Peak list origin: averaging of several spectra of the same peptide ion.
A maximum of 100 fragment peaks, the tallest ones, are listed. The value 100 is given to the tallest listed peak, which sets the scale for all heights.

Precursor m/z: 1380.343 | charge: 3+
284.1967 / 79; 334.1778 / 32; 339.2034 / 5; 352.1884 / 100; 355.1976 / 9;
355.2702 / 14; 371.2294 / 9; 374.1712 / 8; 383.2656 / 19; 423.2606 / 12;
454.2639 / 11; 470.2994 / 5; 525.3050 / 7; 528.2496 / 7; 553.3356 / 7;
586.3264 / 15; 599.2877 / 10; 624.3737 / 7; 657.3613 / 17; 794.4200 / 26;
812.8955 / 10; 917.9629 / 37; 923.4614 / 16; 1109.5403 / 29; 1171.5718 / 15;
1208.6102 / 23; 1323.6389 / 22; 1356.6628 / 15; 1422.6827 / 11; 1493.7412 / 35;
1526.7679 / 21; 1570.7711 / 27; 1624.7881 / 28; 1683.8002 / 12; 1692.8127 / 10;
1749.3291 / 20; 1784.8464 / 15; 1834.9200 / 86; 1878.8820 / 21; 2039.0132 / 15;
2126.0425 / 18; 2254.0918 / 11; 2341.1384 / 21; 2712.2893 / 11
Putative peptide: LAVVSTAN(+0.98)QDSPLMGEAISGASGFPIMGLDVWEHAYYLK
Estimated probability: 0.99
Modifications: deamidation on N8 | Molecular formula: C187H284N44O58S2 | Share of listed intensity explained: 67% | Cleavages seen: 20 of 38 | Organism: Escherichia coli | Stretches of unproven order: L1-V3, N8-I18, G20-A21, G23-F24, P25-I26, G28-L29, Y37-K39
Annotation: 284.1967 is b3, 355.2702 is a4, 383.2656 is b4, 423.2606 is y3, 470.2994 is b5, 528.2496 is internal PLMGE, 553.3356 is b6-H2O, 586.3264 is y4, 599.2877 is internal PLMGEA, 624.3737 is b7-H2O, 657.3613 is y5, 794.4200 is y6, 812.8955 is y13^2+, 917.9629 is y15^2+, 923.4614 is y7, 1109.5403 is y8, 1208.6102 is y9, 1323.6389 is y10, 1493.7412 is y12, 1624.7881 is y13, 1749.3291 is y32^2+, 1784.8464 is y33^2+, 1834.9200 is y15, 1878.8820 is y35^2+, 2039.0132 is y17, 2126.0425 is y18, 2254.0918 is y20, 2341.1384 is y21

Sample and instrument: Sample source (organism): Escherichia coli. The fragmentation method was HCD.